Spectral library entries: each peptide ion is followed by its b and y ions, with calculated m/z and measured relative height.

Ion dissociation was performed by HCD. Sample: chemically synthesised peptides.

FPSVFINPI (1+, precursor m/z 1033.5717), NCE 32
229.155 669 <y2>
245.128 210 <b2>
332.160 350 <b3>
343.198 200 <y3>
431.229 999 <b4>
578.297 430 <b5>
691.381 220 <b6>
805.424 240 <b7>

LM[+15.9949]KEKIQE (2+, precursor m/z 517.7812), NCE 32
148.060 150 <y1>
261.127 200 <b2>
276.119 130 <y2>
380.225 30 <b6^2+>
387.721 120 <y6^2+>
389.203 100 <y3>
444.255 80 <b7^2+>
461.239 509 <y7^2+>
517.298 150 <y4>
646.341 360 <y5>
759.443 90 <b6>
774.436 999 <y6>
921.471 130 <y7>

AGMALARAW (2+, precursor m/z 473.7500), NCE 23
129.066 30 <b2>
205.097 220 <y1>
260.106 360 <b3>
276.134 80 <y2>
308.682 10 <y5^2+>
331.143 350 <b4>
344.200 30 <y6^2+>
409.721 280 <y7^2+>
432.235 150 <y3>
438.231 50 <y8^2+>
444.228 160 <b5>
503.272 889 <y4>
515.265 40 <b6>
616.357 999 <y5>
671.366 100 <b7>
687.394 999 <y6>
742.403 160 <b8>
818.434 80 <y7>
875.456 100 <y8>

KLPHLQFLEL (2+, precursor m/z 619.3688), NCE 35
132.102 700 <y1>
242.186 275 <b2>
261.145 100 <y2>
295.195 50 <b5^2+>
359.224 749 <b6^2+>
374.229 50 <y3>
432.758 999 <b7^2+>
489.300 425 <b8^2+>
521.297 25 <y4>
553.821 200 <b9^2+>
589.382 250 <b5>
649.356 25 <y5>
717.441 350 <b6>
864.509 774 <b7>
899.499 75 <y7>
977.593 425 <b8>
996.551 275 <y8>
1106.636 250 <b9>

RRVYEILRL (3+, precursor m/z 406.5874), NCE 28
132.102 170 <y1>
157.108 180 <b2^2+>
206.643 80 <b3^2+>
257.689 50 <y4^2+>
288.174 50 <b4^2+>
288.203 210 <y2>
313.210 40 <b2>
352.696 619 <b5^2+>
401.287 999 <y3>
409.238 529 <b6^2+>
465.780 480 <b7^2+>
514.371 819 <y4>
531.327 80 <y8^2+>
643.414 450 <y5>
806.477 180 <y6>
817.468 40 <b6>
905.545 90 <y7>